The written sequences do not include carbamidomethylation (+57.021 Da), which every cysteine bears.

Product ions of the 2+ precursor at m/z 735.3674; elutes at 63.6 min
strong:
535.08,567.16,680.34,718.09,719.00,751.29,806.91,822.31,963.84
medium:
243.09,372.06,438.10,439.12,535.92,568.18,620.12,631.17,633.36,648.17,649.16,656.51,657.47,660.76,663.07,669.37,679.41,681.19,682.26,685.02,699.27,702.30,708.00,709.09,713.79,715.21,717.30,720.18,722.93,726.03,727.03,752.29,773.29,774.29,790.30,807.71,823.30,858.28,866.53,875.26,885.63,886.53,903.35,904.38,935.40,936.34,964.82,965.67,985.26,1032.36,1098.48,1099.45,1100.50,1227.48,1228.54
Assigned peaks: 438.10 y4+; 567.16 y5+ +E; 680.34 y6+ +I; 751.29 y7+ +A; 822.31 y8+ +A; 935.40 y9+ +L; 1098.48 y10+ +Y; 1227.48 y11+ +E; 243.09 b2+ +NQ; 372.06 b3+ +E; 535.08 b4+ +Y; 648.17 b5+ +L; 790.30 b7+ +AA; 903.35 b8+ +I; 1032.36 b9+ +E; 631.17 b5-NH3+; 773.29 b7-NH3+; 620.12 a5+; 535.92 b4+ M+1; 568.18 y5+ M+1; 649.16 b5+ M+1; 752.29 y7+ M+1; 823.30 y8+ M+1; 904.38 b8+ M+1; 1099.45 y10+ M+1; 1228.54 y11+ M+1
Interpretation: NQEYLAAIESFGK
Certainty: very high, 99%
Other candidates: -
Mods: none | Chemical formula: C66H100N16O22 | Monoisotopic mass: 1468.7198 Da | Precursor error: +0.3 ppm | Share of listed intensity explained: 46% | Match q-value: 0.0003

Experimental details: The proteins had been digested by trypsin. MS/MS fragmentation: CID. The fragment scans are low resolution (about ±0.5 m/z).